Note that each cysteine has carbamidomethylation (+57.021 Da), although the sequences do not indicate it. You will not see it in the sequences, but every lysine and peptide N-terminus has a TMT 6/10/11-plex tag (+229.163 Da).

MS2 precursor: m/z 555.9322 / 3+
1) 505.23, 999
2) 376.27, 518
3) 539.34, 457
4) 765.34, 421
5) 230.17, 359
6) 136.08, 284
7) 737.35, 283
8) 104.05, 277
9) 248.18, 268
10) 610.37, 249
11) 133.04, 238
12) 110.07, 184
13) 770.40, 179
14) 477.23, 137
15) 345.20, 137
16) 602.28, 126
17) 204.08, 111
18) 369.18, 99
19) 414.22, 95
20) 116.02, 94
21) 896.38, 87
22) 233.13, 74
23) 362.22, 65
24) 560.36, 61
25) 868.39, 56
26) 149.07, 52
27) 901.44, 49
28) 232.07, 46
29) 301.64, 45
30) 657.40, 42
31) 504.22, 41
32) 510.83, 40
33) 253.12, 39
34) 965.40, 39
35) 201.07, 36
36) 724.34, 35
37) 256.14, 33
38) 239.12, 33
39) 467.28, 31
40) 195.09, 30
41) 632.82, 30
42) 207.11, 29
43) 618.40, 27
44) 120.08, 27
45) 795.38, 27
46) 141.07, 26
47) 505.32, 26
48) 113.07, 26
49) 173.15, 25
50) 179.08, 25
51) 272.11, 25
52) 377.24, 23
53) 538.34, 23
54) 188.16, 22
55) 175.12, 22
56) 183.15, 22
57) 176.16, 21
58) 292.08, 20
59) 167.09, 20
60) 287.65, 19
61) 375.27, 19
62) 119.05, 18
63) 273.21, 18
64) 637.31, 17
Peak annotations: 376.27 [y1 +K]; 539.34 [y2 +Y]; 610.37 [y3 +A]; 770.40 [y4 +C]; 901.44 [y5 +M]; 345.20 [b1 +D]; 505.23 [b2 +C]; 602.28 [b3 +P]; 765.34 [b4 +Y]; 896.38 [b5 +M]; 477.23 [a2]; 737.35 [a4]; 868.39 [a5]; 204.08 [int(CA-CO)]; 232.07 [int(CA)]; 292.08 [int(MC)]; 104.05 [immonium M]; 133.04 [immonium C(cam)]; 136.08 [immonium Y]; 230.17 [tag ion]
Leading candidate: DCPYMCAYK
Match probability: 99%
Other possibilities: n/a
PTMs: only the fixed ones | Calculated monoisotopic mass: 1664.7767 Da | Bonds covered: 8 of 8 | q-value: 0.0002 | Source protein: Phosphatidylinositol transfer protein alpha isoform (Pitpna, P53810) | Residues: 187-195 | Species: Mus musculus

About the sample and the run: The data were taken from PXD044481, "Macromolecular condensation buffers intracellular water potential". Organism(s): Mus musculus. Experimental condition: material: primary lung fibroblasts; tmt channels: control, hypoosmotic, hyperosmotic, low temperature, high temperature (duplicates) mixed in one run. Digestion was done with trypsin. Acquisition details: instrument Q Exactive, fragmentation HCD.